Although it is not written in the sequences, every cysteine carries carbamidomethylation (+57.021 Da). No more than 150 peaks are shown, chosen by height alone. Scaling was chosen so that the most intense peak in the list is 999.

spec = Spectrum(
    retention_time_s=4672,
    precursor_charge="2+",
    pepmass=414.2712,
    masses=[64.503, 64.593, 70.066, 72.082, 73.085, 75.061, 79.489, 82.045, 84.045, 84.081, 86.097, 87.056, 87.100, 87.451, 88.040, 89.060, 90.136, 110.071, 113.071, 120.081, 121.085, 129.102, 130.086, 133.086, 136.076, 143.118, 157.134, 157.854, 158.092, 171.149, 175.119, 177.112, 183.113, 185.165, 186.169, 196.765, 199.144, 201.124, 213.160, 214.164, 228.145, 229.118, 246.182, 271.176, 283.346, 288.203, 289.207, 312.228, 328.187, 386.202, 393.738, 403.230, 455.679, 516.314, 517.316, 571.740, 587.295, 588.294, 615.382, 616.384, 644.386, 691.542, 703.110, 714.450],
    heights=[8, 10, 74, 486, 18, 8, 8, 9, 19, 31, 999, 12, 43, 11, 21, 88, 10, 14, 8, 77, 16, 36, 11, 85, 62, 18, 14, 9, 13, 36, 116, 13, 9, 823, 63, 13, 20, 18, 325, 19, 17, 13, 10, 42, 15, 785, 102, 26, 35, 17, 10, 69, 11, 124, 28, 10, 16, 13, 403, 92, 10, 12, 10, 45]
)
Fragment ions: 72.08 immonium V; 73.09 immonium V isotope; 86.10 immonium L/I; 87.10 immonium L/I isotope; 88.04 immonium D; 158.09 y1-NH3; 171.15 internal VV-CO; 175.12 y1; 185.17 a2; 186.17 a2 isotope; 199.14 internal VV; 201.12 internal LD-CO; 213.16 b2; 214.16 b2 isotope; 229.12 internal LD; 271.18 y2-NH3; 288.20 y2; 289.21 y2 isotope; 312.23 b3; 328.19 internal VLD; 386.20 y3-NH3; 403.23 y3; 516.31 y4; 517.32 y4 isotope; 615.38 y5; 616.38 y5 isotope; 714.45 y6
Peptide: LVVLDIR, very high, 98%
Modifications: none | Formula: C38H70N10O10 | Calculated mass: 826.5276 Da | Precursor mass error: +0.3 ppm | Matched intensity: 86% | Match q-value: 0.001 | Protein: Proteasome activator complex subunit 1 (psme1, A0A8C4DS45) | Protein's organism: Dicentrarchus labrax | Precursor neutral mass: 826.528 Da

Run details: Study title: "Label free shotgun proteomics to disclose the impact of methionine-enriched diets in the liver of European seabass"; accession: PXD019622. Species of origin: Dicentrarchus labrax. Sample details: material: liver; time: 85 days of feeding. Enzymatic digestion was performed using trypsin. Data acquired on Q Exactive.